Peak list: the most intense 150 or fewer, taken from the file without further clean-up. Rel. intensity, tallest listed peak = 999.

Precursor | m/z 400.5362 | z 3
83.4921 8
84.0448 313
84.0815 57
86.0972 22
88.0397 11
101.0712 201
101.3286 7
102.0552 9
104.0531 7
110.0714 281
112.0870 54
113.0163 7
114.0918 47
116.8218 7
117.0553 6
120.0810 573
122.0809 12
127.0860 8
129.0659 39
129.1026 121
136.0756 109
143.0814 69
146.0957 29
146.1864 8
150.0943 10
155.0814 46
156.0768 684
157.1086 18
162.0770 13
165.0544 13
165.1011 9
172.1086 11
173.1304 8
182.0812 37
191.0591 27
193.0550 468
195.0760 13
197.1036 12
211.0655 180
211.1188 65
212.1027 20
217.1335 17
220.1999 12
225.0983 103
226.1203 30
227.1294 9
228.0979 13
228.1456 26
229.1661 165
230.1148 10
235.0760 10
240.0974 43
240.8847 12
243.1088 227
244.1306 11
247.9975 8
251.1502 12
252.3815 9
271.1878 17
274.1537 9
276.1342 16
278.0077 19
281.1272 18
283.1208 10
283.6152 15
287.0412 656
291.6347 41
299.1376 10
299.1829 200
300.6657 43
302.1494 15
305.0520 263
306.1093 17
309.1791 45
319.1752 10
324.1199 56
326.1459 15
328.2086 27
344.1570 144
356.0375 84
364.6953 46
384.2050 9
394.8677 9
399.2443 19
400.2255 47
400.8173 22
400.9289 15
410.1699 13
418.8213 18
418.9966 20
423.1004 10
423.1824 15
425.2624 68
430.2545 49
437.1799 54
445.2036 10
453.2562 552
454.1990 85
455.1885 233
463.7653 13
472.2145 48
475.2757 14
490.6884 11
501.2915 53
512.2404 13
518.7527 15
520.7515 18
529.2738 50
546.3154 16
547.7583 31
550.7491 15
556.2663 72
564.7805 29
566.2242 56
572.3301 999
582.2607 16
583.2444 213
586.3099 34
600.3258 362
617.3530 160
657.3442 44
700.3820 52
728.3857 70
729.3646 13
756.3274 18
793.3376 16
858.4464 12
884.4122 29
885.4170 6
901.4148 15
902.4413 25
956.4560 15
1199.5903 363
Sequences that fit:
#1 AARPGFQQTSH (almost certain, 99%)
Mass error: +2.0 ppm
Explained intensity: 61%
Cleavages seen: 9 of 10
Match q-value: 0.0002
Protein match: Disintegrin and metalloproteinase domain-containing protein 9 (ADAM9, Q13443)
Organism: Homo sapiens
Measured neutral mass: 1198.587 Da
Stretches of unproven order: P4-G5
Peak labels: Q-NH3 immonium (84.0448); Q immonium (101.0712); H immonium (110.0714); R-NH3 immonium (112.0870); F immonium (120.0810); int(PG-CO) (127.0860); b2+ (143.0814); b3++ (150.0943); int(PG) (155.0814); y1+ (156.0768); int(QT-H2O) (212.1027); y2-H2O+ (225.0983); b5++ (227.1294); y4-NH3++ (228.0979); int(AR) (228.1456); int(QT) (230.1148); y2+ (243.1088); a3+ (271.1878); int(FQ) (276.1342); y5-H2O++ (291.6347); b3+ (299.1829); b6++ (300.6657); int(PGF) (302.1494); y3-H2O+ (326.1459); y3+ (344.1570); b7++ (364.6953); a5+ (425.2624); int(QQTS) (445.2036); b5+ (453.2562); y4-NH3+ (455.1885); y4+ (472.2145); y9-NH3++ (520.7515); y10-NH3++ (556.2663); y10++ (564.7805); a6+ (572.3301); y5-H2O+ (582.2607); y5-NH3+ (583.2444); b6+ (600.3258); b7+ (728.3857); y8+ (901.4148); precursor+ (1199.5903)

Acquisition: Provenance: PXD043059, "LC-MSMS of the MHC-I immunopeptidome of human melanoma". Source species: Homo sapiens. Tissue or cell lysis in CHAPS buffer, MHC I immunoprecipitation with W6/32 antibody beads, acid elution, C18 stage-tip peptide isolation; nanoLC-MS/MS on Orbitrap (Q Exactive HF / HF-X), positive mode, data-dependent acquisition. Sample conditions: extract: MHC class I immunoprecipitated peptides. The analysis was done without digesting the sample with a protease.